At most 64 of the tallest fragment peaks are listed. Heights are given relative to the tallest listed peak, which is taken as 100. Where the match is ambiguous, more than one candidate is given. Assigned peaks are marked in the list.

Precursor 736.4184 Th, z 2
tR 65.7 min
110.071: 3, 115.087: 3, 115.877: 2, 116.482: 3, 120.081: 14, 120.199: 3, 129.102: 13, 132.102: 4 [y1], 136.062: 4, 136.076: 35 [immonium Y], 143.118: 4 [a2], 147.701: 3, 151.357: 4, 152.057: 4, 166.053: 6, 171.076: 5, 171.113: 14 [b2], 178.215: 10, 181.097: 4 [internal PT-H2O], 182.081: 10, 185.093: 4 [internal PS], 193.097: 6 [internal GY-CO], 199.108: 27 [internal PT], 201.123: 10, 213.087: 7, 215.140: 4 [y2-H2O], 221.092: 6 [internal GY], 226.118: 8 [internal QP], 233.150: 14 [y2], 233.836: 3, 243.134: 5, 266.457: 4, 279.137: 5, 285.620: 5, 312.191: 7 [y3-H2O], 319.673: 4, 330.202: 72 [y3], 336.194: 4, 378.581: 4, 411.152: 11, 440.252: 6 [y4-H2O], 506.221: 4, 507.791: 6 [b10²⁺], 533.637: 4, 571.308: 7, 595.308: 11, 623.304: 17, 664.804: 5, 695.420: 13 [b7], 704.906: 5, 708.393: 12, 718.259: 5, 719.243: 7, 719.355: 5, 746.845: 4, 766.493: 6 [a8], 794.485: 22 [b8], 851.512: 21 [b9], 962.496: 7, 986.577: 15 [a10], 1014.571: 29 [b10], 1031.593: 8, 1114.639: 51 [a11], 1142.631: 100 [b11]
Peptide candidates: {"LGRIPSAVGYQPTL": 0.99}
Mods: none
Precursor mass error: +1.9 ppm
Source protein: ATP synthase F(1) complex subunit beta, mitochondrial (ATP5F1B, P06576)
Organism: Homo sapiens

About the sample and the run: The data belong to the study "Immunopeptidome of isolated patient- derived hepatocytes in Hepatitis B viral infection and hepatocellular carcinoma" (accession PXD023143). Derived from Homo sapiens. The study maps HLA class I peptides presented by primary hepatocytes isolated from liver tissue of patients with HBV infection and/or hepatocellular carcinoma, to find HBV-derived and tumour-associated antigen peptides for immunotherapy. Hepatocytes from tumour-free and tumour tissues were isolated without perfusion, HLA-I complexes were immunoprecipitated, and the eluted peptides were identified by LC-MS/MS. Which protease was used? None; the peptides were measured undigested. The measurements used Orbitrap Fusion Lumos as the mass spectrometer and HCD for fragmentation.